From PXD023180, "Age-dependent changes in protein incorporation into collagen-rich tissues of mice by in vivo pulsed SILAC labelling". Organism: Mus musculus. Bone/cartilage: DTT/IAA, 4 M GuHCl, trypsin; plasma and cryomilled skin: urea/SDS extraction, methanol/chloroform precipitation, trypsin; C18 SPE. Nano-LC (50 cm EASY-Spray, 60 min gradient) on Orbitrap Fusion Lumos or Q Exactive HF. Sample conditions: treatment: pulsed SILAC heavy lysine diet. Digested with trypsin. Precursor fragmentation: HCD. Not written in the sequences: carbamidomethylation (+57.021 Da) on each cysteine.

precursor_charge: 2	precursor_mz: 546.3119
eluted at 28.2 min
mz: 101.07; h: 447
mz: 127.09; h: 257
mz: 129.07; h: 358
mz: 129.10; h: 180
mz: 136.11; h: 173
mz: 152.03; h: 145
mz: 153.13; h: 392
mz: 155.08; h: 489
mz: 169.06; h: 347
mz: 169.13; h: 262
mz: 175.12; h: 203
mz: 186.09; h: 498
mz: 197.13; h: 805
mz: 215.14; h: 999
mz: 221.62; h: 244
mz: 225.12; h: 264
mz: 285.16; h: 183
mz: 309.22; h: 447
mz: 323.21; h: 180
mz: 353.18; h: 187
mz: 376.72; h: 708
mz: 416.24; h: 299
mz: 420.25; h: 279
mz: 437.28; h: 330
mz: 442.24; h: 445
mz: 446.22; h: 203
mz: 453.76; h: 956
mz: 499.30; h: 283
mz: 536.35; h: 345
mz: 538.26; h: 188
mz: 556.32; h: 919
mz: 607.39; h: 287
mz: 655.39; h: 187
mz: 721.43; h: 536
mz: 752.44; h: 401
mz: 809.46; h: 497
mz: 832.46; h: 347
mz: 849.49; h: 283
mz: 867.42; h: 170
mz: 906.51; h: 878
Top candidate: EIQNAVQGVK[+6.0201]
Estimated confidence: 0.99
Monoisotopic mass: 1090.6078 Da
Precursor mass error: +1.3 ppm
Explained intensity: 36%
Cleavages seen: 7 of 9
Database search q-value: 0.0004
Source protein: Clusterin (Clu, Q06890)
Location: 44-53
Species: Mus musculus
Order not fixed by the main ion series: E1-I2, G8-V9
Ions assigned:
  153.13 y1
  309.22 y3
  437.28 y4
  536.35 y5
  607.39 y6
  721.43 y7
  849.49 y8
  136.11 y1-NH3
  420.25 y4-NH3
  832.46 y8-NH3
  225.12 b2-H2O
  353.18 b3-H2O
  538.26 b5-H2O
  215.14 a2
  285.16 internal NAV
  101.07 imm. Q